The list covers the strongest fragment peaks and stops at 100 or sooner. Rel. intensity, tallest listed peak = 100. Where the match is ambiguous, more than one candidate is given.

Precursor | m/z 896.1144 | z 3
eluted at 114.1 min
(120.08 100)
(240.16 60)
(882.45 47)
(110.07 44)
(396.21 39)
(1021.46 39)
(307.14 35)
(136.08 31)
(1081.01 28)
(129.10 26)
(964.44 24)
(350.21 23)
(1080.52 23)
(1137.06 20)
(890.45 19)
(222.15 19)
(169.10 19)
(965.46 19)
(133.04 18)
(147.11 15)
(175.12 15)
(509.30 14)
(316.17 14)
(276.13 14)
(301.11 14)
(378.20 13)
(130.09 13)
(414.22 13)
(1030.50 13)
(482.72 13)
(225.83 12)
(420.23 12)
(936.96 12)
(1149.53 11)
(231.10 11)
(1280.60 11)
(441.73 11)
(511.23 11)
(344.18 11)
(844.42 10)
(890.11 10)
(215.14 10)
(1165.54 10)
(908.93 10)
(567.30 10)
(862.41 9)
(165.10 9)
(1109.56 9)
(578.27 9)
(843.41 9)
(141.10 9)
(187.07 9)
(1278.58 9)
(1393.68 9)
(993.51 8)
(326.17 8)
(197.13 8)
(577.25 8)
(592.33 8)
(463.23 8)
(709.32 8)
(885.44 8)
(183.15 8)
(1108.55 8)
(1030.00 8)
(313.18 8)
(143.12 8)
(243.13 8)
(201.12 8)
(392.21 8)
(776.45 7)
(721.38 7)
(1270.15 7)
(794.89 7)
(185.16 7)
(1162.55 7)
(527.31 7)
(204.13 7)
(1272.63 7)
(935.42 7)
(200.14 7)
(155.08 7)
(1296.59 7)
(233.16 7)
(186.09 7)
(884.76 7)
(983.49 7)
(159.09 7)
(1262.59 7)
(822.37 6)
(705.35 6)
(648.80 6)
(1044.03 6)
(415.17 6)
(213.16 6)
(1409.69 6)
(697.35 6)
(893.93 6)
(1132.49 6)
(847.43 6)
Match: REKLTELMFEHYNIPAFFLC(+57.02)K
Confidence in the match: 0.90
Mass error: -8.7 ppm
Cleavages seen: 14 of 20
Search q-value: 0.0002
Order not shown by the fragments: R1-K3, F9-E10, N13-I14, P15-F17
Interpreted peaks: immonium H (110.07), immonium F (120.08), y1-H2O (129.10), y1-NH3 (130.09), immonium C(cam) (133.04), immonium Y (136.08), y1 (147.11), y2 (307.14), int PAF (316.17), int LTE-H2O (326.17), int LTE (344.18), y3 (420.23), y7++ (441.73), y4 (567.30), y5-NH3 (697.35), y11++ (705.35), y13++ (843.41), y7 (882.45), parent-H2O+++ (890.11), parent-NH3+++ (890.45), y14++ (908.93), y15++ (965.46), y16-NH3++ (1021.46), y16++ (1030.00), y16++ isotope (1030.50), y17++ (1080.52), y9 (1109.56), y18++ (1137.06), y10 (1272.63), y11 (1409.69)

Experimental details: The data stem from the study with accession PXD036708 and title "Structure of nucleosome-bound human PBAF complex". In terms of species, the sample is from Homo sapiens. Conditions of this sample: strain: Expi293F; material: purified recombinant PBAF complex bound to acetylated nucleosome; treatment: DSS cross-linking with ADP-BeF3. The proteins had been digested by trypsin. Spectra were acquired by HCD fragmentation; the instrument was Q Exactive.